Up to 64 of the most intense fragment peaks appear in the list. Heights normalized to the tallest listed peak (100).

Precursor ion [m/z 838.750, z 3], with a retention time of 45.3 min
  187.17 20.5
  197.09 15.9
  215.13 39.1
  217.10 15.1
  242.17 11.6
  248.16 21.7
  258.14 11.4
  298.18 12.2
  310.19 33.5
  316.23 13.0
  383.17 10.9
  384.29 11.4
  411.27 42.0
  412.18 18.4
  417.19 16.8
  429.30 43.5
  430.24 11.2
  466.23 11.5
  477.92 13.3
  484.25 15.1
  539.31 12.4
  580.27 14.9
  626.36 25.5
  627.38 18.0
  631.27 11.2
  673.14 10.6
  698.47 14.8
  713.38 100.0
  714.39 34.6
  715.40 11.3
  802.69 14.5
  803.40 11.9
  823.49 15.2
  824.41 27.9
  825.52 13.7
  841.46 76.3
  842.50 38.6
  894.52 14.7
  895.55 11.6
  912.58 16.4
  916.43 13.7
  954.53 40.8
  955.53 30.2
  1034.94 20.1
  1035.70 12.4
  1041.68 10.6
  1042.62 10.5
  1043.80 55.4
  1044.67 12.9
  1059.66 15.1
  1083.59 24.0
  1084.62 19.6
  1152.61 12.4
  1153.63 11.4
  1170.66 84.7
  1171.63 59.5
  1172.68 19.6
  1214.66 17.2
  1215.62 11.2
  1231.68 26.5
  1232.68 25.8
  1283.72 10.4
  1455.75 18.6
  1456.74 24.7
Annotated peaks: {"y2 +TK": 248.16, "y3 +Y": 411.27, "y4 +Q": 539.31, "y5 +S": 626.36, "y6 +S": 713.38, "y7 +Q": 841.46, "y8 +L": 954.53, "y8 2+": 477.92, "y9 +E": 1083.59, "y10 +S": 1170.66, "y11 +I": 1283.72, "y13 +N(+0.98)G": 1455.75, "y19 2+": 1043.80, "b2 +IT": 215.13, "b4 +LT": 429.30, "b9": 912.58, "b10 +F": 1059.66, "b12 +N(+0.98)G": 1231.68, "b13 2+ +I": 673.14, "y7-H2O": 823.49, "y7-NH3": 824.41, "y10-H2O": 1152.61, "b3-H2O": 310.19, "b9-H2O": 894.52, "a2": 187.17, "b4 13C": 430.24, "y6 13C": 714.39, "y7-NH3 13C": 825.52, "y7 13C": 842.50, "y8 13C": 955.53, "y9 13C": 1084.62, "y10-H2O 13C": 1153.63, "y10 13C": 1171.63, "b12 13C": 1232.68}
Match: ITLTPNGNTFN(+0.98)GISELQSSQYTK - 85%; alternatively ITLTPN(+0.98)GNTFNGISELQSSQYTK - 5%
Modified residues: deamidation on N11
Calculated mass: 2513.2286 Da
Explained intensity: 71%
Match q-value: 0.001
From protein: Cellulosome anchoring protein cohesin region (Ccel_0728, B8I7V0)
Location: 216-238
Taxon: Ruminiclostridium cellulolyticum
Order taken from the database: I1-T2, L3-T4, P5-T9, N11-G12, T22-K23

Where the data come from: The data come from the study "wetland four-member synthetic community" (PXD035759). Cell pellets lysed in SDS/DTT buffer at 60 °C, TCA/acetone precipitation, filter-aided sample preparation with Trypsin/LysC digestion; 2D-LC-MS/MS, label-free, on an Orbitrap instrument. The sample: organism: Ruminiclostridium cellulolyticum + Desulfovibrio vulgaris + Methanospirillum hungatei + Methanosaeta concilii; strain: H10 + Hildenborough + JF-1 + GP6; material: cells (quad-culture cell pellet); medium: modified VM medium with 10 g/L cellulose. Proteolysis: trypsin. Mass spectrometer LTQ Orbitrap Elite, fragmentation HCD. Fragment tolerance: 0.5 m/z.